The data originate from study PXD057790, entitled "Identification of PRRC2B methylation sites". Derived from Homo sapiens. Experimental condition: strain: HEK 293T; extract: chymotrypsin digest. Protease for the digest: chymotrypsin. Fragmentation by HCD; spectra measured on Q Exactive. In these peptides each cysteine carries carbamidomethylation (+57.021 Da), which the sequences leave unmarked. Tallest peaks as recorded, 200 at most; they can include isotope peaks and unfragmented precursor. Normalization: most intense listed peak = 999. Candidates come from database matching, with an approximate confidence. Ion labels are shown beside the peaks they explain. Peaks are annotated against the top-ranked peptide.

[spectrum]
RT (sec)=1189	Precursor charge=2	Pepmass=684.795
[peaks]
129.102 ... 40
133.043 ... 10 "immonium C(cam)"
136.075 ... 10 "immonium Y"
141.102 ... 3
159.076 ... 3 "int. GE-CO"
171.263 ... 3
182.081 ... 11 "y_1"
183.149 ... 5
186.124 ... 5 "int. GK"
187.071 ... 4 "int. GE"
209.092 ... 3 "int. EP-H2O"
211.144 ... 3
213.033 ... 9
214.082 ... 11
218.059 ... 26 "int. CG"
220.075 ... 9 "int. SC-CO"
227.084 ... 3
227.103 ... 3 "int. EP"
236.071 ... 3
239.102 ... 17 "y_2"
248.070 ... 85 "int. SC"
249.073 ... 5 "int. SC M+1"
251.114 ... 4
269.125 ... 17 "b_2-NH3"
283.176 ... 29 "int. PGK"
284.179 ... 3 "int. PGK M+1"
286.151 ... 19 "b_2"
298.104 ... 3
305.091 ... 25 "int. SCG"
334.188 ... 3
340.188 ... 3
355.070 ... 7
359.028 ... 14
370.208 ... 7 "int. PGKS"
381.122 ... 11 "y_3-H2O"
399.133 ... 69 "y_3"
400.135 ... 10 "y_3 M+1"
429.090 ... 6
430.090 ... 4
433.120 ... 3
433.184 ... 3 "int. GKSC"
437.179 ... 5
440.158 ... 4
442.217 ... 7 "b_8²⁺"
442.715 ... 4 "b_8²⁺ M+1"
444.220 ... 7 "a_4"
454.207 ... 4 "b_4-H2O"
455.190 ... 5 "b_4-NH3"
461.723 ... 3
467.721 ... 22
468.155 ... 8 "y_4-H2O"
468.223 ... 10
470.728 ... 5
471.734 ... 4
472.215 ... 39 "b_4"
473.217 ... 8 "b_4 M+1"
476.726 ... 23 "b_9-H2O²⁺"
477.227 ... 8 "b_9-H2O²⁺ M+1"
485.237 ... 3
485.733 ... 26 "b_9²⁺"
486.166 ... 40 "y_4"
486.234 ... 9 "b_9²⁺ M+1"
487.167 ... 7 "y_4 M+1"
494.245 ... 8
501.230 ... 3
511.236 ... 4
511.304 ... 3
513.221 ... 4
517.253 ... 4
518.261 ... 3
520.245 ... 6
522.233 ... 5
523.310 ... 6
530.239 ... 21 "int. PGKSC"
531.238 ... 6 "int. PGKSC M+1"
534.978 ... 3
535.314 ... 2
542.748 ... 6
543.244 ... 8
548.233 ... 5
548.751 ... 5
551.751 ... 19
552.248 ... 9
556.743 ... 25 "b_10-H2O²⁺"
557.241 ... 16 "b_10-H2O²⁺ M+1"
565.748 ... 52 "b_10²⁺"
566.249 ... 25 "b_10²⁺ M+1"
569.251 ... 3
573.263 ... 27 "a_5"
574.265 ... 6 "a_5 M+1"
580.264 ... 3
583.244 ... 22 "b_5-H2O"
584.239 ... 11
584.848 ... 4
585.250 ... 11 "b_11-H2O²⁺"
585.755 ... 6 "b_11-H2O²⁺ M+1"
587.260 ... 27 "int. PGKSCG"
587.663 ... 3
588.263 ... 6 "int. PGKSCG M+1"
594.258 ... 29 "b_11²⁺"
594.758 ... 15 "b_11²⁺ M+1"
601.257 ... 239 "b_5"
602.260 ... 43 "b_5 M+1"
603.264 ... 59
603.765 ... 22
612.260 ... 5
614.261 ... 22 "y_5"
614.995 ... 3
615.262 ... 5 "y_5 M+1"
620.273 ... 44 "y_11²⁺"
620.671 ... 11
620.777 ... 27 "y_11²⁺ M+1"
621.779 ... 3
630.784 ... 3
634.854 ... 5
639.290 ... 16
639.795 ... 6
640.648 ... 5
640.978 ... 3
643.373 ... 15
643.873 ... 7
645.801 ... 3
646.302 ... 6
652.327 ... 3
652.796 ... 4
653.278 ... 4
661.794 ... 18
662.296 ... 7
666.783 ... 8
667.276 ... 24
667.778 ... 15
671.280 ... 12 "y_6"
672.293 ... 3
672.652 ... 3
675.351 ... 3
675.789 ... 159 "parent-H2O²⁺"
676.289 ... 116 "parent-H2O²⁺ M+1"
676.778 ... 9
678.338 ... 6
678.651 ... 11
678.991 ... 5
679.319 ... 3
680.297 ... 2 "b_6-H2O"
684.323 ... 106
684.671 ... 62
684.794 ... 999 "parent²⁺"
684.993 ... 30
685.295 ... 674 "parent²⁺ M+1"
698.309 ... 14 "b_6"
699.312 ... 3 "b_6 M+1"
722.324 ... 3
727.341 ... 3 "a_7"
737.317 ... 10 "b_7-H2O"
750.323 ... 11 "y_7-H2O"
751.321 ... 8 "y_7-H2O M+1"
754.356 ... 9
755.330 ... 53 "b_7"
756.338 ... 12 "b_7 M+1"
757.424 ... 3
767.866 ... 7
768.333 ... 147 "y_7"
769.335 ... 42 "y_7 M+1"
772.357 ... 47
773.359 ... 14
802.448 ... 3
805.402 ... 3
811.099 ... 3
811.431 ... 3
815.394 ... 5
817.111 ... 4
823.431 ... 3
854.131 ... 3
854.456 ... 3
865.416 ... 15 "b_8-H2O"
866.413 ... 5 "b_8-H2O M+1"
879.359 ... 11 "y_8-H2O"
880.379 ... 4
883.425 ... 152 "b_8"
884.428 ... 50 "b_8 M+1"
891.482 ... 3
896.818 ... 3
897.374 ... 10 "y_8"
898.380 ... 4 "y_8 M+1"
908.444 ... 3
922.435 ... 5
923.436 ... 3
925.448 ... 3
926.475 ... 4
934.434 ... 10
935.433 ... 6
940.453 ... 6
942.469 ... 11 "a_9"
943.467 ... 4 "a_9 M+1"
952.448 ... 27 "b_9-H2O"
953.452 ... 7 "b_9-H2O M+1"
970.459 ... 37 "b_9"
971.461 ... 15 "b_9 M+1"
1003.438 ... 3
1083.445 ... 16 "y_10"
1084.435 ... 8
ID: ERGEEPGKSCGY
Assignment confidence: 99%
PTMs: only the fixed ones; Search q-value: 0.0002; Source protein: ATP-dependent RNA helicase A (DHX9, Q08211); Neutral mass: 1367.575 Da; Order not shown by the fragments: G3-E4